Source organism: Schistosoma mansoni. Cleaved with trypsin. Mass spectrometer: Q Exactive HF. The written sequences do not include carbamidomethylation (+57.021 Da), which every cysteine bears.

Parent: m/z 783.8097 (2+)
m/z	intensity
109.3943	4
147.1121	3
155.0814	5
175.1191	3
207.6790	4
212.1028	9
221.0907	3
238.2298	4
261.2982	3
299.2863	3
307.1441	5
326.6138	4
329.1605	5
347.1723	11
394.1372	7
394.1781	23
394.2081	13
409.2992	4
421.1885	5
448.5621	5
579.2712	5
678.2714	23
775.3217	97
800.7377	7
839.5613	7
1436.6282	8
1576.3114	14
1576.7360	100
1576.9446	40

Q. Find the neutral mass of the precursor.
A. The value is 1565.605 Da, the product of (m/z − 1.00728) and 2.

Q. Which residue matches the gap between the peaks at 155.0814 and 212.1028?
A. Observed 57.0214, residue mass 57.0215, matched to glycine (G).

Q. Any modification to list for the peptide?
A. No modifications to list.

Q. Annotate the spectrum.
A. [(147.11, "y1"), (307.14, "y2"), (421.19, "y3"), (678.27, "y5"), (775.32, "y6"), (155.08, "b2"), (212.10, "b3")]

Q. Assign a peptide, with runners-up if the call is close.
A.
1. GPGYQCEPPCNCK | 0.99

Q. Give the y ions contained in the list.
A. y1, y2, y3, y5 and y6.